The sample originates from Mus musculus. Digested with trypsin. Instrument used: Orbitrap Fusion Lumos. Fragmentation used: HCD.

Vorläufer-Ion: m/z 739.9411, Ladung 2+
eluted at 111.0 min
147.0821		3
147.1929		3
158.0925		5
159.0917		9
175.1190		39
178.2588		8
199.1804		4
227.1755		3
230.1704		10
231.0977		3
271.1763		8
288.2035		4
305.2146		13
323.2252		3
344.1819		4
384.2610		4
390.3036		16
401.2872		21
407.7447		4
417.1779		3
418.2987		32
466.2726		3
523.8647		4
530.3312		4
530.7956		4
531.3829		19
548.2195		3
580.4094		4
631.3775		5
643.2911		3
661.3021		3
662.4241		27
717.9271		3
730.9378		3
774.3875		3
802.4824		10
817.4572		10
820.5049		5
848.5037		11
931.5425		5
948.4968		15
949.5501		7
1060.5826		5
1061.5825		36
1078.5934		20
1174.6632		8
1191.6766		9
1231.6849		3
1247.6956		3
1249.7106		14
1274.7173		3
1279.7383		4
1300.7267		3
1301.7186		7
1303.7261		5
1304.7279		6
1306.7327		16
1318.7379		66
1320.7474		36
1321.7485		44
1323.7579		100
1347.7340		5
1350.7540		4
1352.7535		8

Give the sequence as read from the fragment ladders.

A neutral mass of 1477.868 Da follows from the precursor at m/z 739.9411 with charge 2+.

y-ion ladder, read starting at the C-terminus, from H2O plus a proton (19.018):
y1 175.1190: +156.1012 = R
y2 288.2035: +113.0845 = L/I
y3 401.2872: +113.0837 = L/I
y4 530.3312: +129.0440 = E
y5 631.3775: +101.0463 = T
y6 817.4572: +186.0797 = W
y7 948.4968: +131.0396 = M
y8 1061.5825: +113.0857 = L/I
What is left from the last y ion to MH+: 417.29 = L/I with the terminal +304.21

b series, read from the N-terminus, beginning at a proton (1.007):
b1 418.2987: +417.2914 = L/I with the terminal +304.21
b2 531.3829: +113.0842 = L/I
b3 662.4241: +131.0412 = M
b4 848.5037: +186.0796 = W
b5 949.5501: +101.0464 = T
b6 1078.5934: +129.0433 = E
b7 1191.6766: +113.0832 = L/I
Between the last b ion and the whole peptide (MH+ - H2O): 269.19 = a gap, perhaps L/I + R

We match the spectrum to (tmtpro)-ILMWTELIR, calculated mass 1477.865 Da. Note that the steps do not separate L from I.

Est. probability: 0.99
Labelled peaks: 158.0925 -> y1-NH3, 159.0917 -> immonium W, 175.1190 -> y1, 199.1804 -> int LI-CO, 227.1755 -> int LI, 231.0977 -> int TE, 271.1763 -> y2-NH3, 288.2035 -> y2, 305.2146 -> tag ion, 344.1819 -> int TEL, 384.2610 -> y3-NH3, 390.3036 -> a1, 401.2872 -> y3, 417.1779 -> int WTE, 418.2987 -> b1, 530.3312 -> y4, 531.3829 -> b2, 548.2195 -> int MWTE, 631.3775 -> y5, 662.4241 -> b3, 730.9378 -> parent-H2O²⁺, 817.4572 -> y6, 820.5049 -> a4, 848.5037 -> b4, 931.5425 -> b5-H2O, 948.4968 -> y7, 949.5501 -> b5, 1060.5826 -> b6-H2O, 1061.5825 -> y8, 1078.5934 -> b6, 1191.6766 -> b7